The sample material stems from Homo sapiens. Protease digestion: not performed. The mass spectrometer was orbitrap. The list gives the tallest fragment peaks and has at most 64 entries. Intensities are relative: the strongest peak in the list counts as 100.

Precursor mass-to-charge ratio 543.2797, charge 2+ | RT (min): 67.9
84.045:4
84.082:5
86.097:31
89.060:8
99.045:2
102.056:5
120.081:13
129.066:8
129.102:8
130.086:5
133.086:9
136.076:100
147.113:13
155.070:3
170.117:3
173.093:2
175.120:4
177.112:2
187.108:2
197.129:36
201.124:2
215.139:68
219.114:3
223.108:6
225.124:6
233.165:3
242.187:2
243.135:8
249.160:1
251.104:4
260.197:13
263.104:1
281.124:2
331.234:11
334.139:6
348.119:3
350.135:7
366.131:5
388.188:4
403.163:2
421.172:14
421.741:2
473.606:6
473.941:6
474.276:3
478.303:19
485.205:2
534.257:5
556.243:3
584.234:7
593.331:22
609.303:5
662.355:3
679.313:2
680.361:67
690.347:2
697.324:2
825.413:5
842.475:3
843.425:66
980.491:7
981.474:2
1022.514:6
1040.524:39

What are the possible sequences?
EIYSDFALK
Est. probability: 99%

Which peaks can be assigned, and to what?
y1 at 147.113, y2 at 260.197, y3 at 331.234, y4 at 478.303, y5 at 593.331, y6 at 680.361, y7 at 843.425, b2 at 243.135, y1-H2O at 129.102, y1-NH3 at 130.086, y2-H2O at 242.187, y6-H2O at 662.355, y7-H2O at 825.413, b2-H2O at 225.124, b3-H2O at 388.188, a1 at 102.056, a2 at 215.139, internal FA at 219.114, internal YS-CO at 223.108, internal YS at 251.104, internal DF at 263.104, internal DFA at 334.139, internal YSD-H2O at 348.119, internal SDF at 350.135, internal YSD at 366.131, internal SDFA at 421.172, E-H2O immonium at 84.045, K-NH3 immonium at 84.082, L/I immonium at 86.097, F immonium at 120.081, Y immonium at 136.076